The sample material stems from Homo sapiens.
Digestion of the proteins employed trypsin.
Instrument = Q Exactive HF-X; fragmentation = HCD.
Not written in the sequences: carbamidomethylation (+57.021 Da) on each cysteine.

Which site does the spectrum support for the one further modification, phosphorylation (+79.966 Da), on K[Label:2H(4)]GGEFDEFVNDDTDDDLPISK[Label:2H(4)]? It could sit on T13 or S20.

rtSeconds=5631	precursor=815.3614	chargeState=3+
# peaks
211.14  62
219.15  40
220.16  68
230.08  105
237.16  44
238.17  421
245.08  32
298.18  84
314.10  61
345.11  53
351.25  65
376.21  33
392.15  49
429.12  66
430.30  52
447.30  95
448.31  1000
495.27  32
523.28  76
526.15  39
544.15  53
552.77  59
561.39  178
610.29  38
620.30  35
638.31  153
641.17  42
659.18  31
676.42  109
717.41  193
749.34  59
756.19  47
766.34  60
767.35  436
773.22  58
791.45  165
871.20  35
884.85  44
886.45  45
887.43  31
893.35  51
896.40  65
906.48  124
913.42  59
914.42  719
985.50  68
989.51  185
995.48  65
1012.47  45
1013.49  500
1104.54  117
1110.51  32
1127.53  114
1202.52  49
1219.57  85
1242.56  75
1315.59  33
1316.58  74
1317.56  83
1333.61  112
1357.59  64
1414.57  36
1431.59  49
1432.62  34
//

The answer is T13, corresponding to K[Label:2H(4)]GGEFDEFVNDDT[Phospho]DDDLPISK[Label:2H(4)]. Checked against y2 at 238.17, y4 at 448.31 and y5 at 561.39: T13 fits, no fit for S20.

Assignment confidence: 99%
Assignments: [(211.14, "int. LP"), (220.16, "y2-18"), (230.08, "int. ND"), (238.17, "y2"), (245.08, "int. DE"), (298.18, "int. PIS"), (345.11, "int. NDD"), (351.25, "y3"), (376.21, "b4"), (392.15, "int. EFD"), (430.30, "y4-18"), (448.31, "y4"), (495.27, "y9-98^2"), (523.28, "b5"), (552.77, "y10-98^2"), (561.39, "y5"), (610.29, "y11-98^2"), (620.30, "b6-18"), (638.31, "b6"), (676.42, "y6"), (749.34, "b7-18"), (767.35, "b7"), (791.45, "y7"), (893.35, "b16-98^2"), (896.40, "b8-18"), (906.48, "y8"), (914.42, "b8"), (985.50, "a9"), (989.51, "y9-98"), (995.48, "b9-18"), (1013.49, "b9"), (1104.54, "y10-98"), (1110.51, "b10-17"), (1127.53, "b10"), (1202.52, "y10"), (1219.57, "y11-98"), (1242.56, "b11"), (1333.61, "y12-98"), (1357.59, "b12"), (1414.57, "y12-17"), (1431.59, "y12")]